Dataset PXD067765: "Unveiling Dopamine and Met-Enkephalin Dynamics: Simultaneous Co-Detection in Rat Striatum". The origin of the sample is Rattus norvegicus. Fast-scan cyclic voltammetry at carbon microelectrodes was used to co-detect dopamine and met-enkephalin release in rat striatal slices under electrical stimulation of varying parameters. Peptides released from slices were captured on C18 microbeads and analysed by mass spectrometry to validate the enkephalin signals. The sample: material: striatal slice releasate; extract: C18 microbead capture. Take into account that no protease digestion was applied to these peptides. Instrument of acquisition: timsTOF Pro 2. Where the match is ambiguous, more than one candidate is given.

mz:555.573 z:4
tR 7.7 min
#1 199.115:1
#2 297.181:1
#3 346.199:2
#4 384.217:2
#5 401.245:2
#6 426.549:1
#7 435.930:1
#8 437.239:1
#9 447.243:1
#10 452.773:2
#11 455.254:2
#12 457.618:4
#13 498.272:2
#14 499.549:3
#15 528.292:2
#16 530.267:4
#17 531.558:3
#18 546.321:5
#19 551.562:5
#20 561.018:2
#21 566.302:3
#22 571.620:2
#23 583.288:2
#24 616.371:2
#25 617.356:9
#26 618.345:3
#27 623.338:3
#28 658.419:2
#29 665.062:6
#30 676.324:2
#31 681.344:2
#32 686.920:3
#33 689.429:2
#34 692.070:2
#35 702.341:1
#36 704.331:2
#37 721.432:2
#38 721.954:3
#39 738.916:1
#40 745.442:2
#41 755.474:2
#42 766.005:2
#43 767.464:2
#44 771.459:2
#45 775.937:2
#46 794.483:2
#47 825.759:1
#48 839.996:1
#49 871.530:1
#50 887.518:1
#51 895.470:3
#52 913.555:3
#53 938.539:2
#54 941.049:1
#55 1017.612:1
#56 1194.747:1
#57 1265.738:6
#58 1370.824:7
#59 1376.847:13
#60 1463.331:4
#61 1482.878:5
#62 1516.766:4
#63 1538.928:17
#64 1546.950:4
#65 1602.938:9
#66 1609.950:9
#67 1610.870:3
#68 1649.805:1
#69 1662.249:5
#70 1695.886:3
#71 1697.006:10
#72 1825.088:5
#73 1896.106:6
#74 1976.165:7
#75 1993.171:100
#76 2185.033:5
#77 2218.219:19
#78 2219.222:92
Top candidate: PEPAKSAPAPKKGSKKAVTKAQ [99%]
Elemental formula: C98H171N29O29
Share of listed intensity explained: 46%
Bonds covered: 14 of 21
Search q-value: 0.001
Neutral mass: 2218.263 Da
Order taken from the database: P1-E2, P10-K12, G13-K15, K20-Q22
Ions assigned: 199.115 = a2, 346.199 = y3, 384.217 = int PAKS, 401.245 = int KKGS, 447.243 = y4, 455.254 = int PAKSA, 457.618 = y13(3+), 528.292 = y5-H2O, 546.321 = y5, 617.356 = y6, 665.062 = y20(3+), 681.344 = b7, 721.432 = y14(2+), 745.442 = y7, 839.996 = y17-H2O(2+), 1017.612 = y10, 1370.824 = y13, 1538.928 = y15, 1602.938 = b16, 1609.950 = y16, 1697.006 = y17, 1825.088 = y18, 1896.106 = y19, 1976.165 = y20-NH3, 1993.171 = y20